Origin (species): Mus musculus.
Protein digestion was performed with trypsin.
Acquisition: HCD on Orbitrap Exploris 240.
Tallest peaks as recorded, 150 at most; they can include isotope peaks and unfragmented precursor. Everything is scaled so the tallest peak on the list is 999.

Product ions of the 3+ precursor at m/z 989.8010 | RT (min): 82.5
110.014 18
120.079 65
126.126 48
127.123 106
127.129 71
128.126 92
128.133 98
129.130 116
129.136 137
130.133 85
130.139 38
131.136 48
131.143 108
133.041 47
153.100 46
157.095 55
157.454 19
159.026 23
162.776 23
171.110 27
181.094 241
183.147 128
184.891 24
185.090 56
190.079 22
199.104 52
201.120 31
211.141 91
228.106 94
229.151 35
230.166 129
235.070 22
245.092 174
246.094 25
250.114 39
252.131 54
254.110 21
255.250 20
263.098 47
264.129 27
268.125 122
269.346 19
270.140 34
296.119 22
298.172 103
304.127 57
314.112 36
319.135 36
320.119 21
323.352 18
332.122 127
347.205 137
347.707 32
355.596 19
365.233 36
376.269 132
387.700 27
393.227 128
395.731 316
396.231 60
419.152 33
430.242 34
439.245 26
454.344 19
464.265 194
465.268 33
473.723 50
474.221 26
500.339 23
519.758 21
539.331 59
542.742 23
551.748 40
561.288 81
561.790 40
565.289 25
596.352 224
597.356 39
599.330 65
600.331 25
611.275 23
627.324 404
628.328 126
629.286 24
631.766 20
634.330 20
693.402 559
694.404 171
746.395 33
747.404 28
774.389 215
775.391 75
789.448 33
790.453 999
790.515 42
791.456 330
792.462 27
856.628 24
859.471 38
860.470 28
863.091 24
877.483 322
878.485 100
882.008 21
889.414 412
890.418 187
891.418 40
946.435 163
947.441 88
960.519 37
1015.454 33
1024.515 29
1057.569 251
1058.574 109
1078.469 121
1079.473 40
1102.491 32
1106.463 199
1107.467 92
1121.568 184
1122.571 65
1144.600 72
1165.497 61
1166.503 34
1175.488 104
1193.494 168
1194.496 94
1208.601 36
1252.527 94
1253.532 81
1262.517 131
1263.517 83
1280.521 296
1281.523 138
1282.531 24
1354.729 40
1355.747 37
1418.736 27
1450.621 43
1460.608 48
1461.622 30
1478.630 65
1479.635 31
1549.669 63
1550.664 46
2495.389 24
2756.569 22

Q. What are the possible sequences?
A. [TMT6plex]-YAYFN[Deamidated]GC[Carbamidomethyl]SSPTAPLSPM[Oxidation]SPPGYK[TMT6plex]
Estimated confidence: 99%

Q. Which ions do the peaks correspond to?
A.
376.27: y1
539.33: y2
596.35: y3
693.40: y4
347.21: y4++
790.45: y5
395.73: y5++
877.48: y6
439.25: y6++
1024.52: y7
1121.57: y8
561.29: y8++
1208.60: y9
1418.74: y11
393.23: b1
464.27: b2
627.32: b3
774.39: b4
889.41: b5
946.44: b6
1106.46: b7
1193.49: b8
1280.52: b9
1478.63: b11
1549.67: b12
859.47: y6-H2O
430.24: y6-H2O++
960.52: y7-CH4SO
1057.57: y8-CH4SO
1144.60: y9-CH4SO
1354.73: y11-CH4SO
1175.49: b8-H2O
1262.52: b9-H2O
1460.61: b11-H2O
365.23: a1
599.33: a3
746.40: a4
1078.47: a7
1165.50: a8
1252.53: a9
1450.62: a11
157.10: internal SP-CO
171.11: internal PT-CO
181.09: internal PT-H2O
183.15: internal PL-CO
185.09: internal SP
199.10: internal PT
201.12: internal LS
211.14: internal PL
235.07: internal M[Oxidation]S
245.09: internal PM[Oxidation]
252.13: internal PPG
263.10: internal FN[Deamidated]
270.14: internal PTA
298.17: internal PLS
314.11: internal SPM[Oxidation]-H2O
320.12: internal FN[Deamidated]G
332.12: internal SPM[Oxidation]
419.15: internal SPM[Oxidation]S
629.29: internal PLSPM[Oxidation]S
120.08: Imm-F
133.04: Imm-C(cam)
230.17: intact tag
126.13: reporter
127.12: reporter
127.13: reporter
128.13: reporter
128.13: reporter
129.13: reporter
129.14: reporter
130.13: reporter
130.14: reporter
131.14: reporter
131.14: reporter
246.09: internal PM[Oxidation] iso1
347.71: y4++ iso1
396.23: y5++ iso1
465.27: b2 iso1
561.79: y8++ iso1
597.36: y3 iso1
600.33: a3 iso1
628.33: b3 iso1
694.40: y4 iso1
747.40: a4 iso1
775.39: b4 iso1
791.46: y5 iso1
792.46: y5 iso2
860.47: y6-H2O iso1
878.49: y6 iso1
890.42: b5 iso1
891.42: b5 iso2
947.44: b6 iso1
1058.57: y8-CH4SO iso1
1079.47: a7 iso1
1107.47: b7 iso1
1122.57: y8 iso1
1166.50: a8 iso1
1194.50: b8 iso1
1253.53: a9 iso1
1263.52: b9-H2O iso1
1281.52: b9 iso1
1282.53: b9 iso2
1461.62: b11-H2O iso1
1479.64: b11 iso1
1550.66: b12 iso1

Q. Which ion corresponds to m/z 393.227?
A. m/z 393.227 corresponds to b1, i.e. the first residue (Y), charge 1+.

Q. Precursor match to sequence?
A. The computed m/z is 989.8151; the error is therefore -14.3 ppm.